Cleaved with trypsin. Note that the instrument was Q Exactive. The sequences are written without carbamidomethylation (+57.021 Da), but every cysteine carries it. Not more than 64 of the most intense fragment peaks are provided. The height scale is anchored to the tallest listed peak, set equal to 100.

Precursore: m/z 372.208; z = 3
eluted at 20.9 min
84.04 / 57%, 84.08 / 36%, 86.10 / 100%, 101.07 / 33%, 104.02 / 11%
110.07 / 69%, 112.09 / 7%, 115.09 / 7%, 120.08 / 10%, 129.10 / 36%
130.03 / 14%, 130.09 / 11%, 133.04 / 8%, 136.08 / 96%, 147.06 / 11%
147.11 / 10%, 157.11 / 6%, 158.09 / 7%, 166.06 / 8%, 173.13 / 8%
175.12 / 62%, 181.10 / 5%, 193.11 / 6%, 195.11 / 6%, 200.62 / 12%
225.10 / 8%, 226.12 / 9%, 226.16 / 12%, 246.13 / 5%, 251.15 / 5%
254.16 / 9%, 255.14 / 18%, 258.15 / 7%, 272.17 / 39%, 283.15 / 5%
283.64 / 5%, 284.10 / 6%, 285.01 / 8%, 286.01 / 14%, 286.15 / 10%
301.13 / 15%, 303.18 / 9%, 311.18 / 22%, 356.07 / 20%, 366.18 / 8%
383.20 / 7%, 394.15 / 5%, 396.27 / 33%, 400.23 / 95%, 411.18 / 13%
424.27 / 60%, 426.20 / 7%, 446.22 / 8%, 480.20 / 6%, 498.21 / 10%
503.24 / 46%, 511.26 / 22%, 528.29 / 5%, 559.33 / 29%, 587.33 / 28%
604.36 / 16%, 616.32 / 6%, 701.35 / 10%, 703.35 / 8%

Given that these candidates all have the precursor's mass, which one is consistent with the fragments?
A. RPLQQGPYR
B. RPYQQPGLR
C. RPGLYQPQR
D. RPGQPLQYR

Option: C; peptide: RPGLYQPQR.

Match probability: 0.99
Identified fragments:
| m/z | ion |
|---|---|
| 86.10 | immonium L/I |
| 136.08 | immonium Y |
| 400.23 | y3 |
| 175.12 | y1 |
| 424.27 | b4 |
| 84.04 | immonium Q-NH3 |
| 396.27 | a4 |
| 101.07 | immonium Q |
| 559.33 | a5 |
| 587.33 | b5 |
| 511.26 | y4-NH3 |
| 311.18 | b3 |
| 200.62 | y3^2 |
| 286.15 | y2-NH3 |
| 303.18 | y2 |
| 254.16 | b2 |
| 226.12 | int(QP) |
| 158.09 | y1-NH3 |
| 112.09 | immonium R-NH3 |
| 383.20 | y3-NH3 |
| 157.11 | y1-H2O |
| 528.29 | y4 |